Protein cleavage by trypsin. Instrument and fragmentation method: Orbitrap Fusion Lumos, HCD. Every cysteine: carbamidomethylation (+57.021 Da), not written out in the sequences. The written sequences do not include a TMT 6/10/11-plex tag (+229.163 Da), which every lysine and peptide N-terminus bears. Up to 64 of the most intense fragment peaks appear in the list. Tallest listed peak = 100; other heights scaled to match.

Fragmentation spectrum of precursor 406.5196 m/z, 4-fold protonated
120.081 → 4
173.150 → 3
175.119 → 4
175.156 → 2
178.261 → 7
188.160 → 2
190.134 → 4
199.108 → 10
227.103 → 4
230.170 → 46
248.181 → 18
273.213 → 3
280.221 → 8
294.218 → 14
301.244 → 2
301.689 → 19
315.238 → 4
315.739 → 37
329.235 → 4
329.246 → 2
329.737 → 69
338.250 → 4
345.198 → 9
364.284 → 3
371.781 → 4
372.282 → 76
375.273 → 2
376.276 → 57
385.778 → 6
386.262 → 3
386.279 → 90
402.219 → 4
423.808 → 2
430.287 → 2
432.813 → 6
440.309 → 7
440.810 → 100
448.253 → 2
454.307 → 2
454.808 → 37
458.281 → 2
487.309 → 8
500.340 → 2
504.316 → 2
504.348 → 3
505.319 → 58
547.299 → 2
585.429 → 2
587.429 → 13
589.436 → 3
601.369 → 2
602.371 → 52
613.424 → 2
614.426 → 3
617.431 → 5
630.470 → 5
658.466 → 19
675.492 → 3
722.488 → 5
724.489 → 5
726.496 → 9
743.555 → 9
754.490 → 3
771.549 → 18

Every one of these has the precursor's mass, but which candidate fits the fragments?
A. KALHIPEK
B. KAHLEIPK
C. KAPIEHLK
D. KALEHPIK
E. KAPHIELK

A - KALHIPEK.

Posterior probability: 0.99
Peak identities: 376.276 is y1 +K; 505.319 is y2 +E; 602.371 is y3 +P; 301.689 is y3(2+); 587.429 is b1 +K; 294.218 is b1(2+); 658.466 is b2 +A; 329.737 is b2(2+); 771.549 is b3 +L; 386.279 is b3(2+); 454.808 is b4(2+) +H; 487.309 is y2-H2O; 630.470 is a2; 743.555 is a3; 199.108 is PE-CO internal; 227.103 is PE internal; 230.170 is intact tag